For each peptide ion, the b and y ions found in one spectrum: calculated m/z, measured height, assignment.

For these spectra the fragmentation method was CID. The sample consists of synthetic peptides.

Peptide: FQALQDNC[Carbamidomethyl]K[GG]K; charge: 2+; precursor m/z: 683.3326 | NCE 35
276.134 56 b2
347.171 55 b3
389.251 8 y2
389.679 1 y5 2+
453.709 2 y6 2+
460.255 18 b4
510.251 3 y7 2+
545.769 31 y8 2+
549.281 14 y3
588.314 10 b5
610.280 7 b9 2+
663.324 44 y4
703.341 14 b6
778.351 62 y5
817.384 4 b7
906.410 79 y6
977.415 2 b8
1019.494 50 y7
1090.531 100 y8
1219.552 13 b9

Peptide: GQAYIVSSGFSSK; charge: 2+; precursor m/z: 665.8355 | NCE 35
234.145 3 y2
257.124 13 b3
321.177 8 y3
350.169 3 y7 2+
399.703 3 y8 2+
420.188 14 b4
456.245 4 y9 2+
468.245 8 y4
525.267 24 y5
533.272 41 b5
537.777 8 y10 2+
573.295 21 y11 2+
612.299 100 y6
632.340 54 b6
637.325 21 y12 2+
699.331 91 y7
719.372 50 b7
798.399 95 y8
806.404 16 b8
863.426 5 b9
911.483 45 y9
1010.494 11 b10
1074.547 32 y10
1097.526 7 b11
1145.584 30 y11
1184.558 7 b12

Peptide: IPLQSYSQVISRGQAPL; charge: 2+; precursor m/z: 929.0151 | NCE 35
300.192 8 y3
324.228 2 b3
452.287 4 b4
485.272 1 y5
539.319 5 b5
641.373 13 y6
659.859 2 y12 2+
686.883 6 b12 2+
702.382 6 b6
703.375 2 y13 2+
715.394 3 b13 2+
728.405 42 y7
767.405 3 y14 2+
779.423 53 b14 2+
789.414 3 b7
814.941 100 b15 2+
823.947 4 y15 2+
841.489 31 y8
863.468 15 b16 2+
872.473 8 y16 2+
917.473 9 b8
940.557 9 y9
1016.541 15 b9
1068.616 9 y10
1129.625 11 b10
1155.648 19 y11
1216.657 2 b11
1318.711 10 y12
1372.758 13 b12
1405.743 16 y13
1429.780 4 b13
1533.802 4 y14
1557.838 21 b14
1628.875 45 b15
1646.886 3 y15

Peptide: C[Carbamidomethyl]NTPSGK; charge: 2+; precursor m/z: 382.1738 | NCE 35
147.113 6 y1
204.134 18 y2
245.137 2 y5 2+
275.081 88 b2
291.166 18 y3
302.158 3 y6 2+
376.129 57 b3
388.219 70 y4
473.181 2 b4
489.267 100 y5
560.213 6 b5
603.310 13 y6
617.235 5 b6

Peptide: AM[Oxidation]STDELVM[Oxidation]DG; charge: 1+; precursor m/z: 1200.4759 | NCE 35
437.170 4 y4
522.186 6 b5
550.254 9 y5
651.229 9 b6
679.297 10 y6
764.313 31 b7
794.324 5 y7
863.382 100 b8
895.371 7 y8
982.403 26 y9
1010.417 40 b9
1125.444 100 b10
1129.439 1 y10

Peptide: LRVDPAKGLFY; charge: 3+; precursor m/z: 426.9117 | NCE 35
135.600 3 b2 2+
182.081 13 y1
326.692 2 b6 2+
329.150 2 y2
398.224 2 y7 2+
475.793 4 b9 2+
484.288 2 b4
549.327 100 b10 2+
627.350 2 y5
652.378 1 b6

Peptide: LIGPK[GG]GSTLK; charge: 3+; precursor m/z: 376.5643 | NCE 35
227.175 12 b2
284.197 1 b3
312.197 3 b5 2+
361.245 1 y3
422.748 5 y7 2+
451.259 100 y8 2+
505.298 6 y5
507.801 14 y9 2+